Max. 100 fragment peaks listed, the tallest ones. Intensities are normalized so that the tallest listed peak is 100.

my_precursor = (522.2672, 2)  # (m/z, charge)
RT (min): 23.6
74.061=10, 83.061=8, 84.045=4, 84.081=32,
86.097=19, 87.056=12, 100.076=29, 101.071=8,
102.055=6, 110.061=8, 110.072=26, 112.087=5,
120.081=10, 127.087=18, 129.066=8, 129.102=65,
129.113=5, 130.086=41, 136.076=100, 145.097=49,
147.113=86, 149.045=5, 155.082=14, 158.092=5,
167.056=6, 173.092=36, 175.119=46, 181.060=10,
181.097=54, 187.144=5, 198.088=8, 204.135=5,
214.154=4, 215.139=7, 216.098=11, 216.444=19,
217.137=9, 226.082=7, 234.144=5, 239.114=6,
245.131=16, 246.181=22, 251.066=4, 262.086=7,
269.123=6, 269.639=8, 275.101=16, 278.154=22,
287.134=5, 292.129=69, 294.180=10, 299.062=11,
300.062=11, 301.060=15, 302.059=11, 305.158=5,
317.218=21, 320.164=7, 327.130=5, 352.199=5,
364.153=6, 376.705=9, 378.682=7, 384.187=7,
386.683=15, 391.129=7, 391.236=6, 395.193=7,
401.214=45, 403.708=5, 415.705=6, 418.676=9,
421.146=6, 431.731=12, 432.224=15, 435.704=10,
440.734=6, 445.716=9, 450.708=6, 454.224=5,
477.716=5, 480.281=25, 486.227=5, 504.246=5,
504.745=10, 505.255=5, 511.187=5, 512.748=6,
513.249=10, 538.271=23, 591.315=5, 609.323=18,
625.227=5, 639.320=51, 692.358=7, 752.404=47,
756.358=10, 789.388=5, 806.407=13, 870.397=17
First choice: YQITHPER, 99%
Modified residues: none
Elemental formula: C46H70N14O14
Theoretical neutral mass: 1042.5196 Da
Mass error: +0.2 ppm
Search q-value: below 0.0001
Species: Mus musculus
Order not shown by the fragments: P6-E7
Fragment assignments:
immonium Y 136.076
b2 292.129
y5 639.320
y6 752.404
y1 175.119
y3 401.214
immonium H 110.072
y4 538.271
immonium L/I 86.097
b2-NH3 275.101
y7-NH3²⁺ 432.224
y7-H2O²⁺ 431.731
immonium T 74.061
y6²⁺ 376.705
y4²⁺ 269.639
immonium Q 101.071
y5²⁺ 320.164
y3-NH3 384.187
y7²⁺ 440.734
immonium E 102.055
y1-NH3 158.092
immonium R-NH3 112.087
y2-NH3 287.134
internal ITH 352.199
immonium R 129.113
immonium E-H2O 84.045

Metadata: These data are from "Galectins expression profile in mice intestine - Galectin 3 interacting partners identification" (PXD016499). In terms of species, the sample is from Mus musculus. The study asks whether glycolipid- and galectin-driven (GL-Lect) endocytosis operates in mouse intestinal enterocytes. Galectins in jejunum enterocyte lysates were enriched with lactose beads and identified by MS. His-tagged galectin-3 bound to jejunum (versus PBS alone) was pulled down with Ni-NTA to identify its binding partners. Sample details: strain: C57BL/6; material: jejunum enterocytes. Protein cleavage by trypsin. MS2 fragmentation method: HCD.